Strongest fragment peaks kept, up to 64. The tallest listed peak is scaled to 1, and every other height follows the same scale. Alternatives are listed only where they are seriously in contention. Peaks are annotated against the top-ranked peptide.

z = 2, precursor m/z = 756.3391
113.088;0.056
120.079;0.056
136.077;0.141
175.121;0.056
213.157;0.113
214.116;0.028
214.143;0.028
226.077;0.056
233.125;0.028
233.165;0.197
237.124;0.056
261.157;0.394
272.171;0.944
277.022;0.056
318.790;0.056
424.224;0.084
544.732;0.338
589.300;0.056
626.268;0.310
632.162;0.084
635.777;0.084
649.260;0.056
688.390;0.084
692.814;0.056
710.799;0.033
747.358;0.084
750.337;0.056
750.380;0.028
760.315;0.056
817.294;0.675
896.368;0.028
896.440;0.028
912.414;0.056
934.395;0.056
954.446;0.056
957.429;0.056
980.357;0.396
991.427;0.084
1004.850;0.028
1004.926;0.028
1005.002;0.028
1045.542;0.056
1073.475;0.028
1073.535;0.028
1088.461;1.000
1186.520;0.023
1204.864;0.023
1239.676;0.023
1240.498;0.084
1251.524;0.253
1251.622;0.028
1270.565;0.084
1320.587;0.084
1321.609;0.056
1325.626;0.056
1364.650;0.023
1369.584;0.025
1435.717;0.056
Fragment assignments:
* 1088.461 = y11
* 272.171 = y2
* 261.157 = b2
* 544.732 = y11++
* 626.268 = y12++
* 1251.524 = y12
* 233.165 = a2
* 136.077 = imm Y
* 424.224 = b3
* 991.427 = y10
* 1240.498 = b12
* 120.079 = imm F
* 175.121 = y1
* 760.315 = y7
* 934.395 = y9
Top candidate: FLYPGSSGSDNDPR
ID confidence: 99%
Modifications: none; Theoretical neutral mass: 1510.6688 Da; Mass error: -3.4 ppm; Backbone bonds with an ion: 7 of 13; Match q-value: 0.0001; Protein: 2-hydroxyisoflavanone dehydratase (CEY00_Acc07381, A0A2R6RBZ6); Organism: Actinidia chinensis; Order not fixed by the main ion series: F1-L2, G8-D12

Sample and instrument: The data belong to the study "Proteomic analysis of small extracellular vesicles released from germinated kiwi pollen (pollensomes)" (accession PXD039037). Source organism: Actinidia chinensis. EVs pelleted by ultracentrifugation (100000 g) from germination medium, lysed in RIPA, S-trap trypsin digestion, RP-HPLC (C18 microflow) on TripleTOF 6600+, data-dependent acquisition (Top 30). Conditions of this sample: material: extracellular vesicles from pollen; treatment: germinated pollen; medium: germination medium (10% sucrose, boric acid, calcium nitrate). Digestion: trypsin. What were the spectra measured on? TripleTOF 6600.